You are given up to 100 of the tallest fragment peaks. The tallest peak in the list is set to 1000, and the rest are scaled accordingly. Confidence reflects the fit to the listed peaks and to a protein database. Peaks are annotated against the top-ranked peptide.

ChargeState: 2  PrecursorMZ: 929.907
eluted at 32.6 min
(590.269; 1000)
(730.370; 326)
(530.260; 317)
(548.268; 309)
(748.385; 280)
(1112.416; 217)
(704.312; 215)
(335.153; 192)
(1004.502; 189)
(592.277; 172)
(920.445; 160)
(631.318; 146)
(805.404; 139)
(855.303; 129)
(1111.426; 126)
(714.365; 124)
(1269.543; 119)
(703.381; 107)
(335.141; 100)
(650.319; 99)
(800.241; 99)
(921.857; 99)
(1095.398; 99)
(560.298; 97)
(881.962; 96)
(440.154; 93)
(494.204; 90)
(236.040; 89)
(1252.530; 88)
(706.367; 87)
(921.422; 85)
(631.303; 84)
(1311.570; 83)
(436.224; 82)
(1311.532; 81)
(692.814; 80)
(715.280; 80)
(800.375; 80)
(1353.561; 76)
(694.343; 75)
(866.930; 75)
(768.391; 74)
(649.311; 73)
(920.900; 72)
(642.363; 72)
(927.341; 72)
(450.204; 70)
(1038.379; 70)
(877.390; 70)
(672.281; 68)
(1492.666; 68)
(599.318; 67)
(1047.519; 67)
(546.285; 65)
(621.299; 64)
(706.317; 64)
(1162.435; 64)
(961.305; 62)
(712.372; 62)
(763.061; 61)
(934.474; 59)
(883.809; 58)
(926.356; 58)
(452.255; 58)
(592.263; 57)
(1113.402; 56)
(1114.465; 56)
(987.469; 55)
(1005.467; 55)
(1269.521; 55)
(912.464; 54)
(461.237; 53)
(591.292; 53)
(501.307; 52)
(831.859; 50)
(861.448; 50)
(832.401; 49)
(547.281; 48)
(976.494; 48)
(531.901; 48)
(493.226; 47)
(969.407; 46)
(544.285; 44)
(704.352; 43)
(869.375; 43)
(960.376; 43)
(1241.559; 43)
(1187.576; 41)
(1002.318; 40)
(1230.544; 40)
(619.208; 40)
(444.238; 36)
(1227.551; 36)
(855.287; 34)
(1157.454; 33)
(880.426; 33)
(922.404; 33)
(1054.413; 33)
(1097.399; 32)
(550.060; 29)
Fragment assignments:
590.269,y5
730.370,b7-H2O
530.260,b5-H2O
548.268,b5
748.385,b7
704.312,y6
335.153,y2
1004.502,b10
805.404,b8
855.303,y7
1111.426,y10
1269.543,b12
1252.530,b12-NH3
631.303,b6-H2O
1311.532,y12
649.311,b6
920.900,precursor-H2O^2
877.390,y16-H2O^2
926.356,y8
987.469,b10-NH3
461.237,int. PYTV
493.226,y4
1054.413,y9
Peptide call: SPYTVTVGQAC[Trioxidation]NPSAC[Carbamidomethyl]R (prob. 90%)
Modifications: trioxidation on C11 and carbamidomethylation on C16 | Elemental formula: C74H119N23O29S2 | Share of listed intensity explained: 43% | Bonds covered: 10 of 16 | Protein's organism: Homo sapiens | Measured neutral mass: 1857.799 Da

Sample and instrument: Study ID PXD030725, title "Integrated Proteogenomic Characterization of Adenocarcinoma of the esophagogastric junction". Sample from Homo sapiens. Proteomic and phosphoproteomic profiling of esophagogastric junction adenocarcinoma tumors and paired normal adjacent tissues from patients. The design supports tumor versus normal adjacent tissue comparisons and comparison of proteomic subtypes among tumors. Peptides were produced with trypsin as the protease. The experiment used autoflex as its mass spectrometer.